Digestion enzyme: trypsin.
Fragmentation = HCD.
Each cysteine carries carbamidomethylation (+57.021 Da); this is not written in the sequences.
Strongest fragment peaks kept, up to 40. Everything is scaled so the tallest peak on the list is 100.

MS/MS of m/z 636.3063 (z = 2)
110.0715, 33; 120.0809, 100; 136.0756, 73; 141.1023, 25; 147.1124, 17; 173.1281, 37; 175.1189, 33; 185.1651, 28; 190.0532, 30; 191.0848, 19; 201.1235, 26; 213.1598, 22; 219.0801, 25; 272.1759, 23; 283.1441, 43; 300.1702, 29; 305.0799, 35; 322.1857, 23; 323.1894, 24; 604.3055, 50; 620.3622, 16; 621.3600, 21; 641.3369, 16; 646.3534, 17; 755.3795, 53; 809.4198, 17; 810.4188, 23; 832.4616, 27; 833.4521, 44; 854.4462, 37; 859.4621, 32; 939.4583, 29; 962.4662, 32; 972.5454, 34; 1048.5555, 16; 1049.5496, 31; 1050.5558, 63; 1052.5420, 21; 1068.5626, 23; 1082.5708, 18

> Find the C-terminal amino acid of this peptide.
R, arginine.

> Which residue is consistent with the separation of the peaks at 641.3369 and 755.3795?
Observed 114.0426, residue mass 114.0429, matched to asparagine (N).

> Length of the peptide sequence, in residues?
The peptide has 10 residues.

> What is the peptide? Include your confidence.
[Acetyl]-M[Oxidation]DLVNHLTDR (firm, 99%)

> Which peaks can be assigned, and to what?
110.0715 → H immonium
175.1189 → y(1)
190.0532 → b(1)
305.0799 → b(2)
604.3055 → parent-CH4SO^2+
641.3369 → y(5)
755.3795 → y(6)
854.4462 → y(7)

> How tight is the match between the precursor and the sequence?
The error is +0.4 ppm relative to the theoretical m/z of 636.3061.

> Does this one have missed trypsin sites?
None present.

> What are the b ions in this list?
b1 and b2.